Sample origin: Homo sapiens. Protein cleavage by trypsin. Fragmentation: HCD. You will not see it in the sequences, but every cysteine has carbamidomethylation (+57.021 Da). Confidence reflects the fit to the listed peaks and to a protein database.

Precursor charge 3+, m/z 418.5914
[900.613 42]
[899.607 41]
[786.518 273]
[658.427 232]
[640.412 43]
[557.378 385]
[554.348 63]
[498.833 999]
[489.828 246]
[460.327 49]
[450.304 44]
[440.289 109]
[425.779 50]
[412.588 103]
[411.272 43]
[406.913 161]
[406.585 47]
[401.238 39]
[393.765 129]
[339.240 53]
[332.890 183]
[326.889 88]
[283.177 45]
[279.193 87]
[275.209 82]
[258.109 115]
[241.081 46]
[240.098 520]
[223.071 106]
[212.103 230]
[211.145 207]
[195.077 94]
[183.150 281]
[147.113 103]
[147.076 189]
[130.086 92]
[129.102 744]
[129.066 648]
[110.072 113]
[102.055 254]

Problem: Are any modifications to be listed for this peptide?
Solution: No modifications to list.

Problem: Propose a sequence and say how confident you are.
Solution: EQPLKTPGKKK
P(correct): 99%

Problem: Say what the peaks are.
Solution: a1 (102.055); y1-H2O (129.102); y1-NH3 (130.086); y1 (147.113); internal PL-CO (183.150); internal PL (211.145); b2-H2O (240.098); b2-NH3 (241.081); b2 (258.109); y2 (275.209); y5^2 (279.193); internal PGK (283.177); y9^3 (332.890); internal PLK (339.240); y7^2 (393.765); internal PGKK (411.272); parent-H2O^3 (412.588); internal PLKT (440.289); y8^2 (450.304); y4 (460.327); y9-H2O^2 (489.828); y9^2 (498.833); y10-NH3^2 (554.348); y5 (557.378); y6-H2O (640.412); y6 (658.427); y7 (786.518); y8 (899.607); y8 iso1 (900.613)